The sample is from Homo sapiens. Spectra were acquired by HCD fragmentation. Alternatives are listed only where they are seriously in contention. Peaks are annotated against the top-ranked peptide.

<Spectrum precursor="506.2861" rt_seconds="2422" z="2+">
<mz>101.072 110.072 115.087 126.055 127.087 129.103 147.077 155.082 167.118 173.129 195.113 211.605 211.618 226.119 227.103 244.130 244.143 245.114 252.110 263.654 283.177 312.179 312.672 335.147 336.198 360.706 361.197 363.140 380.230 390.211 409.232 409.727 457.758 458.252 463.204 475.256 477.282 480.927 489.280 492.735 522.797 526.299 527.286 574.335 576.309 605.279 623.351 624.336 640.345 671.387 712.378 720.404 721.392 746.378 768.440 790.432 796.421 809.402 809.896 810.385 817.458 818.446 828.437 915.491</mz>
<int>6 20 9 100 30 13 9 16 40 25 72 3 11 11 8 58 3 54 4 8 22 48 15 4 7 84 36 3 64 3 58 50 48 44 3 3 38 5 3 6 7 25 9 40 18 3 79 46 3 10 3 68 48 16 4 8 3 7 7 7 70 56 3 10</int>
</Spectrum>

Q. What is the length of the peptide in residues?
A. A total of 10 residues.

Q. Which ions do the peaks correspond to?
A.
m/z 526.299: y(5)
m/z 263.654: y(5)^2+
m/z 623.351: y(6)
m/z 312.179: y(6)^2+
m/z 720.404: y(7)
m/z 360.706: y(7)^2+
m/z 817.458: y(8)
m/z 409.232: y(8)^2+
m/z 457.758: y(9)^2+
m/z 195.113: b(2)
m/z 129.103: y(1)-H2O
m/z 167.118: a(2)
m/z 101.072: imm Q

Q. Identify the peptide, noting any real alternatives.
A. PPPPPGQPPK [confident]

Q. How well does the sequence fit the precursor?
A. The calculated m/z is 506.2847, so the error is +2.7 ppm.

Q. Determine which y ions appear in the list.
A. y5, y6, y7, y8 and y9.